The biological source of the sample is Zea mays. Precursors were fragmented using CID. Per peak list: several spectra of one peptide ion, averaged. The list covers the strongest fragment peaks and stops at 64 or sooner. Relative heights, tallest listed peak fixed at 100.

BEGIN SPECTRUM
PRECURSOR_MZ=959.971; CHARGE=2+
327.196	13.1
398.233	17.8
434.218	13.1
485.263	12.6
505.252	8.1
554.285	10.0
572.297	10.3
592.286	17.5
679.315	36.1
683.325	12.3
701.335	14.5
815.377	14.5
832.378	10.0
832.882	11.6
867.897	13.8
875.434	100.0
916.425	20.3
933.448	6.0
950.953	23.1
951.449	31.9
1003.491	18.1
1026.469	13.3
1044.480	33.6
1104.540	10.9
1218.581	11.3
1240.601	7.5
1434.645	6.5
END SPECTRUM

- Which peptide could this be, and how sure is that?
  AIAAASSENTQPVSSASAEK
ID confidence: 99%

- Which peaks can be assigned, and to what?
  327.196 = b4, 398.233 = b5, 434.218 = y4, 485.263 = b6, 505.252 = y5, 554.285 = b7-H2O, 572.297 = b7, 592.286 = y6, 679.315 = y7, 683.325 = b8-H2O, 701.335 = b8, 815.377 = b9, 832.378 = y17^2, 832.882 = y17^2 M+1, 867.897 = y18^2, 875.434 = y9, 916.425 = b10, 950.953 = precursor-H2O^2, 951.449 = precursor-NH3^2, 1003.491 = y10, 1026.469 = b11-H2O, 1044.480 = b11, 1104.540 = y11, 1218.581 = y12, 1240.601 = b13, 1434.645 = y14

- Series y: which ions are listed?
  y4, y5, y6, y7, y9, y10, y11, y12, y14, y17 and y18.

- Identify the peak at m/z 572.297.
  m/z 572.297 is labelled b7, which refers to the first 7 residues (AIAAASS), charge 1+.